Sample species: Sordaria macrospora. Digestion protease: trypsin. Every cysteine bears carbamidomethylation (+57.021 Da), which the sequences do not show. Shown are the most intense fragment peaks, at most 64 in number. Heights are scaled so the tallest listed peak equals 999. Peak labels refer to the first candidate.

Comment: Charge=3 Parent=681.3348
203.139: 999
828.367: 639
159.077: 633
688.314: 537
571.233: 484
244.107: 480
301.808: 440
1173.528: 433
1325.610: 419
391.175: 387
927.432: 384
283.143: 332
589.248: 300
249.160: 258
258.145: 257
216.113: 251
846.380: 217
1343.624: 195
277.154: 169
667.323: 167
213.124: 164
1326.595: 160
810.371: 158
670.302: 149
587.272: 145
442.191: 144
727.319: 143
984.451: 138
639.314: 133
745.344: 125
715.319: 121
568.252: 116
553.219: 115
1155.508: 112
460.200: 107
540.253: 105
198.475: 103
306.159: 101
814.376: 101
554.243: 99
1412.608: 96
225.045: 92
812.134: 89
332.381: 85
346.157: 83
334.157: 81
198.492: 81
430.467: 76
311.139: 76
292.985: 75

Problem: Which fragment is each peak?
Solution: 203.14: y2; 828.37: b9-18; 159.08: b2; 688.31: b7; 571.23: b6-18; 244.11: int. GW; 1173.53: b13; 1325.61: b15-18; 391.18: int. GWF; 927.43: b10-18; 283.14: int. FY-28; 589.25: b6; 249.16: int. YL-28; 258.15: b3; 216.11: int. GW-28; 846.38: b9; 1343.62: b15; 277.15: int. YL; 1326.60: b15-17; 670.30: b7-18; 442.19: b5-18; 727.32: b8-18; 984.45: b11-18; 745.34: b8; 1155.51: b13-18; 460.20: b5; 306.16: int. WF-28; 554.24: int. GWFY; 334.16: int. WF; 311.14: int. FY

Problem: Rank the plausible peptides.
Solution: {"TGVSDEVGTVGNGLGWFYLA": 0.99}

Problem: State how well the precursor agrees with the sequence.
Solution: Calc. m/z 681.3337, error +1.6 ppm.

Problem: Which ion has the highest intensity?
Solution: The signal at m/z 203.139 corresponds to y2, namely the last 2 residues (LA), charge 1+.